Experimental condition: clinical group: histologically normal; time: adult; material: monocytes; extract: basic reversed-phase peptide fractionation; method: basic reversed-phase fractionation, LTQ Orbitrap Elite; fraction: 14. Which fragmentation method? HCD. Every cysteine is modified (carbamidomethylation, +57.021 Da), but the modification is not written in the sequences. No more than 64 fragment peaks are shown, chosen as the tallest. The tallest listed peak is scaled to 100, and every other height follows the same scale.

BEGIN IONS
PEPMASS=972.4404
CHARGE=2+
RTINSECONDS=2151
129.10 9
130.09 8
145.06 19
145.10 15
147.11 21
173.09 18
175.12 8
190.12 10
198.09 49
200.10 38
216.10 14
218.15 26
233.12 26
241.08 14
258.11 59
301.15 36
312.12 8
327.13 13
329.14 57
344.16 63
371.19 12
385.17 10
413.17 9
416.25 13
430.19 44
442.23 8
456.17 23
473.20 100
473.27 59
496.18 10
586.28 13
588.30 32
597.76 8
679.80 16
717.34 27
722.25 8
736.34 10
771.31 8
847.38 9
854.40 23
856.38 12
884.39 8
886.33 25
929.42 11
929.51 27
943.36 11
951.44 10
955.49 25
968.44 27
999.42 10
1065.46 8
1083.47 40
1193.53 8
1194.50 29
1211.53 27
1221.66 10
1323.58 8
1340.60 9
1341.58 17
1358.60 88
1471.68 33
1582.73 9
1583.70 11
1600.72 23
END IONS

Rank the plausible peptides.
- [Carbamyl]-TAQEIFQDNHEDGPTAK: near certain

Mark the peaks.
y1-H2O 129.10; y1-NH3 130.09; b1 145.06; int TA-CO 145.10; y1 147.11; int TA 173.09; b2-H2O 198.09; int AQ 200.10; b2 216.10; y2 218.15; int QE 258.11; b3-NH3 327.13; int AQE 329.14; b3 344.16; int QEI 371.19; y4 416.25; int AQEI 442.23; b4-NH3 456.17; b4 473.20; y5 473.27; int DNHE 496.18; b5 586.28; y6 588.30; y11-NH3++ 597.76; y12++ 679.80; y7 717.34; y13++ 736.34; y8 854.40; y15-NH3++ 856.38; y9 968.44; y10-H2O 1065.46; y10 1083.47; y11-NH3 1194.50; y11 1211.53; y12-H2O 1340.60; y12-NH3 1341.58; y12 1358.60; y13 1471.68; y14-NH3 1583.70; y14 1600.72

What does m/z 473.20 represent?
The peak at m/z 473.20 is assigned to b4, which represents the first 4 residues (TAQE), charge 1+.